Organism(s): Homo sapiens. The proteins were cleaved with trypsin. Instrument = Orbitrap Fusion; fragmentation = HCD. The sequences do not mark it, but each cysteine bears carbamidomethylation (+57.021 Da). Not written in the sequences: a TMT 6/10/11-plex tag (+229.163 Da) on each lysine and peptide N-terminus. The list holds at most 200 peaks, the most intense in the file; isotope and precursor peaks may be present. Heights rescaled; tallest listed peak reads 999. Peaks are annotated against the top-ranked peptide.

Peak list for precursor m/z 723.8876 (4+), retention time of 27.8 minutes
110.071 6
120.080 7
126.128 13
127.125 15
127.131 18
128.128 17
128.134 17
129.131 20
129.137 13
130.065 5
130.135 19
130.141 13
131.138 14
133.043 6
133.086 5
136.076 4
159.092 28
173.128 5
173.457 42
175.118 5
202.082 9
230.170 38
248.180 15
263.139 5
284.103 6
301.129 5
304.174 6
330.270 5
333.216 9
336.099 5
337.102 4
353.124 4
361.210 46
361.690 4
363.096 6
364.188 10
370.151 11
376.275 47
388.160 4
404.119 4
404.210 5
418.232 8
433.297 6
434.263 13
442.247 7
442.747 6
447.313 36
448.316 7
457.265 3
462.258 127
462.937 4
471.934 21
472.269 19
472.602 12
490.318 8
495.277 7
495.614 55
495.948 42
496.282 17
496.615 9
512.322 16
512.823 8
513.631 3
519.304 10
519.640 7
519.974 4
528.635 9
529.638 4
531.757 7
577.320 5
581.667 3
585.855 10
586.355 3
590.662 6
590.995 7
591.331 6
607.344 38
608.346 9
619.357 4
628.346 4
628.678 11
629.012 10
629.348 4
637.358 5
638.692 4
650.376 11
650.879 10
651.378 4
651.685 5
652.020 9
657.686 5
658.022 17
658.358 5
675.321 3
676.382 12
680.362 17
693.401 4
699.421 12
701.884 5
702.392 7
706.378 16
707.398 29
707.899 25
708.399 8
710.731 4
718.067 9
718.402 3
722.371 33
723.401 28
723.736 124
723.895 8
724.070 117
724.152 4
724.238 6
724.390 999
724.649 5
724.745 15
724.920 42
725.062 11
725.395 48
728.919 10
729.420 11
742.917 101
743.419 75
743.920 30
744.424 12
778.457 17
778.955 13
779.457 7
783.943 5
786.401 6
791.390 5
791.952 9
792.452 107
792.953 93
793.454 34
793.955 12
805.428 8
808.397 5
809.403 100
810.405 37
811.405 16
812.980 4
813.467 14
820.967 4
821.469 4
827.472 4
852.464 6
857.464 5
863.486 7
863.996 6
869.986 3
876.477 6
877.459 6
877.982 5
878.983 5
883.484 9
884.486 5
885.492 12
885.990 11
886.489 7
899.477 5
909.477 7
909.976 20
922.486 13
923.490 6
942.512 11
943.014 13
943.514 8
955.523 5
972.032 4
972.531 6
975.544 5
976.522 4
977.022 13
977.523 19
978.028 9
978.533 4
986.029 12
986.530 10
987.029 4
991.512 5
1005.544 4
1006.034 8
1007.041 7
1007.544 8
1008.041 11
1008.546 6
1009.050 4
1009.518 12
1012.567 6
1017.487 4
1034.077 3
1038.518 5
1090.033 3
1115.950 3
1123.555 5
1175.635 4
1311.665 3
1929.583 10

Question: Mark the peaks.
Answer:
376.28	y1 +K
447.31	y2 +A
607.34	y3 +C
304.17	y3++
361.69	y4++ +D
809.40	y5 +S
922.49	y6 +I
1009.52	y7 +S
1123.56	y8 +N
512.32	b5++
585.86	b6++ +F
650.38	b7++ +E
707.40	b8++ +N
471.93	b8+++
742.92	b9++ +A
495.61	b9+++
792.45	b10++ +V
528.64	b10+++
885.49	b11++ +W
590.66	b11+++
942.51	b12++ +N
628.68	b12+++
986.03	b13++ +S
657.69	b13+++
791.39	y5-H2O
991.51	y7-H2O
783.94	b10-NH3++
977.02	b13-H2O++
977.52	b13-NH3++
202.08	internal-NS
301.13	internal-WN
363.10	internal-SDC
370.15	internal-WNS-H2O
388.16	internal-WNS
110.07	immonium H
120.08	immonium F
133.04	immonium C(cam)
159.09	immonium W
230.17	whole tag
126.13	tag reporter
127.13	tag reporter
127.13	tag reporter
128.13	tag reporter
128.13	tag reporter
129.13	tag reporter
129.14	tag reporter
130.14	tag reporter
130.14	tag reporter
131.14	tag reporter
448.32	y2 M+1
472.27	b8+++ M+1
472.60	b8+++ M+2
495.95	b9+++ M+1
496.28	b9+++ M+2
496.62	b9+++ M+3
512.82	b5++ M+1
586.36	b6++ M+1
591.00	b11+++ M+1
591.33	b11+++ M+2
608.35	y3 M+1
629.01	b12+++ M+1
629.35	b12+++ M+2
650.88	b7++ M+1
651.38	b7++ M+2
707.90	b8++ M+1
708.40	b8++ M+2
743.42	b9++ M+1
743.92	b9++ M+2
744.42	b9++ M+3
792.95	b10++ M+1
793.45	b10++ M+2
793.96	b10++ M+3
810.41	y5 M+1
811.41	y5 M+2
885.99	b11++ M+1
886.49	b11++ M+2
923.49	y6 M+1
943.01	b12++ M+1
943.51	b12++ M+2
978.03	b13-NH3++ M+1
978.53	b13-NH3++ M+2
986.53	b13++ M+1
987.03	b13++ M+2

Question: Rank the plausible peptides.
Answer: KGELHFENAVWNSISDCAK
ID confidence: 99%

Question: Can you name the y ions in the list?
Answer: y1, y2, y3, y4, y5, y6, y7 and y8.

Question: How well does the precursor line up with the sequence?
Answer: The calculated m/z equals 723.8875; accordingly, the error equals +0.2 ppm.